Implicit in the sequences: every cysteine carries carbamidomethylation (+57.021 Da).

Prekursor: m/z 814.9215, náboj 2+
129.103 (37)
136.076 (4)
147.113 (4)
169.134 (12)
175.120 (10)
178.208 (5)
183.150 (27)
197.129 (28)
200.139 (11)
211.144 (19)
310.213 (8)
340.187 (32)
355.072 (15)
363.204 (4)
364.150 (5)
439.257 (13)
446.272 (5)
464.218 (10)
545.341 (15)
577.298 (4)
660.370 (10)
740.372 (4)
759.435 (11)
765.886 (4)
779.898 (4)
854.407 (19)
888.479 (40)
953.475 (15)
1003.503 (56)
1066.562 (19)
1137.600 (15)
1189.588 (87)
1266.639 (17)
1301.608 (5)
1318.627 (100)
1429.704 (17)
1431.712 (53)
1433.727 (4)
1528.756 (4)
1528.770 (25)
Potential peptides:
1. AKYEALVNYIDAMK | 0.99
Modifications: none
Molecular formula: C74H117N17O22S
Calculated monoisotopic mass: 1627.8280 Da
Precursor mass error: +0.3 ppm
Bond coverage: 10 of 13
Protein match: Pyrimidodiazepine synthase-like (LOC113501099, A0A7E5WB72)
Protein positions: 194-207
Assignments: y1-H2O at 129.103 | imm. Y at 136.076 | y1 at 147.113 | b2 at 200.139 | b3 at 363.204 | y4 at 464.218 | y5 at 577.298 | y6 at 740.372 | y7 at 854.407 | y8 at 953.475 | y9 at 1066.562 | y10 at 1137.600 | y11 at 1266.639 | y12 at 1429.704
Probable co-eluting peptide: VPIEWDEVDVTAVR [z=2] - y1 at 175.120 | b2 at 197.129 | b3 at 310.213 | b4 at 439.257 | y4 at 446.272 | y5 at 545.341 | y6 at 660.370 | y7 at 759.435 | y8 at 888.479 | y9 at 1003.503 | y10 at 1189.588 | y11 at 1318.627 | y12 at 1431.712 | y13 at 1528.770

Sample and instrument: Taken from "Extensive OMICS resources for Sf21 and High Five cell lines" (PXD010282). The study's record names Spodoptera frugiperda and Trichoplusia ni. Conditions of this sample: strain: High Five; material: cells; extract: tryptic peptides, high pH reversed-phase prefractionated; method: MaxQuant Andromeda peak list, HCD FTMS. Peptides were generated by digestion with trypsin. Processing: isotope clusters collapsed and converted to charge 1; other peaks left as measured.